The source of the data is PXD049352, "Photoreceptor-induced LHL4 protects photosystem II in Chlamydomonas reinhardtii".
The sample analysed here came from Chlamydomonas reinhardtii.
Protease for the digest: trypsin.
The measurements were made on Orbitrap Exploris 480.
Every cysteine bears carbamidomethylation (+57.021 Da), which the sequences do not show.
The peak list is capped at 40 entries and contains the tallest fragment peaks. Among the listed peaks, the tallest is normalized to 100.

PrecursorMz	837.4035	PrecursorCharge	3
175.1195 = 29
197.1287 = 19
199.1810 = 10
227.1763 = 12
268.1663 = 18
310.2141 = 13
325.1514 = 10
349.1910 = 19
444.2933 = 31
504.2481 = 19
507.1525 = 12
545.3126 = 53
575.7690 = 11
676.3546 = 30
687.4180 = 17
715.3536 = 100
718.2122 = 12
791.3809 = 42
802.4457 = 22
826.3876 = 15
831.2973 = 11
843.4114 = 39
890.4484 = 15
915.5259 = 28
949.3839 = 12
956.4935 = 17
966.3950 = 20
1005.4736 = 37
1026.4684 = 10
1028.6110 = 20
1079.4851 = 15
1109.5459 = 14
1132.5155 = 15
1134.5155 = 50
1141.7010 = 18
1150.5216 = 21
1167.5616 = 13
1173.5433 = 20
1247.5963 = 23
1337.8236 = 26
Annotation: 349.1910 -> y3 +AMK, 545.3126 -> y5 +PV, 676.3546 -> y6 +M, 791.3809 -> y7 +D, 890.4484 -> y8 +V, 1005.4736 -> y9 +D, 1134.5155 -> y10 +E, 1247.5963 -> y11 +L, 966.3950 -> b10, 1079.4851 -> b11 +L, 1150.5216 -> b12 +A, 1132.5155 -> b12-H2O, 197.1287 -> int. PV, 199.1810 -> int. LL-CO, 227.1763 -> int. LL, 268.1663 -> int. PVA
Rank 1: FGDTAANTGMLALLEDVDMPVAMK
Est. probability: 0.90
Other candidates: none in contention
Modifications: none
Molecular formula: C108H176N26O36S3
Source protein: Uncharacterized protein (CHLRE_11g467535v5, A8JF47)
Neutral mass: 2509.189 Da
Stretches of unproven order: F1-M10, P20-V21, A22-K24